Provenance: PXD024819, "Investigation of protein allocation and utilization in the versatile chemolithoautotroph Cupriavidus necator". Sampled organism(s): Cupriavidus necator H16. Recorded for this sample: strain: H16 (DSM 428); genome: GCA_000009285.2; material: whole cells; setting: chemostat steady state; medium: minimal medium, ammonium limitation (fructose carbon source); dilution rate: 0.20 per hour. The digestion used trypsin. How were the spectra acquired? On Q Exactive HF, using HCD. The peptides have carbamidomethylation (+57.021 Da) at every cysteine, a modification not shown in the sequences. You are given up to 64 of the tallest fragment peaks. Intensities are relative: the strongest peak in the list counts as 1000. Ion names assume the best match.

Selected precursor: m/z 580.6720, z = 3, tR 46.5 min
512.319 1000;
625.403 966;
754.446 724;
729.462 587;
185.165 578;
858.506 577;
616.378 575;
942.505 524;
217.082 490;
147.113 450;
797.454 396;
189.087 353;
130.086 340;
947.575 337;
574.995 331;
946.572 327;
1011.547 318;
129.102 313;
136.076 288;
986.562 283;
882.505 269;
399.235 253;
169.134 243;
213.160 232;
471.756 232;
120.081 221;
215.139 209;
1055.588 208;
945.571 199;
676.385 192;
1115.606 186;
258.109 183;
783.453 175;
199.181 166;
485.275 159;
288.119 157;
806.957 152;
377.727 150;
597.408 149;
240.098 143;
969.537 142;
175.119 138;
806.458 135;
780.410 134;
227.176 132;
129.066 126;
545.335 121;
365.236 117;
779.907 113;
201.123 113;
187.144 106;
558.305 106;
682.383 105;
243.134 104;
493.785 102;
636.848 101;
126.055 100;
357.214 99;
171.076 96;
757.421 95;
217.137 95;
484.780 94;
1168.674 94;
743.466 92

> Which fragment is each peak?
147.113 is y(1) +K | 545.335 is y(4) +RLE | 616.378 is y(5) +A | 729.462 is y(6) +I | 365.236 is y(6)^2 | 858.506 is y(7) +E | 986.562 is y(8) +Q | 493.785 is y(8)^2 | 1115.606 is y(9) +E | 558.305 is y(9)^2 | 399.235 is b(3) +RLE | 512.319 is b(4) +L | 625.403 is b(5) +I | 754.446 is b(6) +E | 377.727 is b(6)^2 | 882.505 is b(7) +Q | 1011.547 is b(8) +E | 676.385 is b(11)^2 +IAR | 797.454 is b(13)^2 +LE | 129.102 is y(1)-18 | 130.086 is y(1)-17 | 969.537 is y(8)-17 | 484.780 is y(8)-18^2 | 485.275 is y(8)-17^2 | 783.453 is y(13)-18^2 | 597.408 is a(5) | 574.995 is precursor-17^3 | 199.181 is int(LI-28) | 215.139 is int(LE-28) | 227.176 is int(LI) | 240.098 is int(EQ-18) | 243.134 is int(LE) | 258.109 is int(EQ)

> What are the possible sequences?
  RLELIEQEIARLEK: 0.99

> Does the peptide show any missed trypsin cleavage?
Cleavage did not occur after R1 and R11; the total is 2.